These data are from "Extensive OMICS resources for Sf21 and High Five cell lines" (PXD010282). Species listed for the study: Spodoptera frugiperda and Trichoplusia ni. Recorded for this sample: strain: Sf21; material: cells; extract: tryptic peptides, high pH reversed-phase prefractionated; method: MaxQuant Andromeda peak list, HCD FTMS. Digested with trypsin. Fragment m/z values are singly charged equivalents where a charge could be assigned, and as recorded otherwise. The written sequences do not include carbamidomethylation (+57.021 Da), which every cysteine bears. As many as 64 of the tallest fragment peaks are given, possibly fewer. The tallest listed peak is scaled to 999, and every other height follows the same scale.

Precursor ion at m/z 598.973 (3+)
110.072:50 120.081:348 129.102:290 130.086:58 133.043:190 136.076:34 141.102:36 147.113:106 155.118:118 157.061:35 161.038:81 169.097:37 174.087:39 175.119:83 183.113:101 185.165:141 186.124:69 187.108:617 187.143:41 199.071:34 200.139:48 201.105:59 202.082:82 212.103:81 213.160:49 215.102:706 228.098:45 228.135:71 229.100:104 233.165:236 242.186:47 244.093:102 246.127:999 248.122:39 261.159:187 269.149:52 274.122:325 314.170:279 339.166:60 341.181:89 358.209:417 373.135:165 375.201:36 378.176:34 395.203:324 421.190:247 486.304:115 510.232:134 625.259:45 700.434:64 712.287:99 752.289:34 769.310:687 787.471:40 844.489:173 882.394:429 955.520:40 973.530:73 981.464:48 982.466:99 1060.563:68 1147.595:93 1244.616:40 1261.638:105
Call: CLFLNSSEGSTLKPNK [almost certain]
Modifications: only the fixed ones
Monoisotopic mass: 1793.8982 Da
Share of listed intensity explained: 42%
Backbone bonds with an ion: 13 of 15
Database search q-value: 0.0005
Protein match: ATPase WRNIP1 (LOC118273741, A0A9R0DB37)
Protein positions: 37-52
Protein's organism: Spodoptera frugiperda
Neutral mass: 1793.897 Da
Fragment annotation:
147.113	y1
261.159	y2
358.209	y3
486.304	y4
700.434	y6
787.471	y7
844.489	y8
973.530	y9
1060.563	y10
1147.595	y11
1261.638	y12
274.122	b2
421.190	b3
129.102	y1-H2O
130.086	y1-NH3
341.181	y3-NH3
955.520	y9-H2O
1244.616	y12-NH3
133.043	a1
246.127	a2
375.201	internal FLN
120.081	F immonium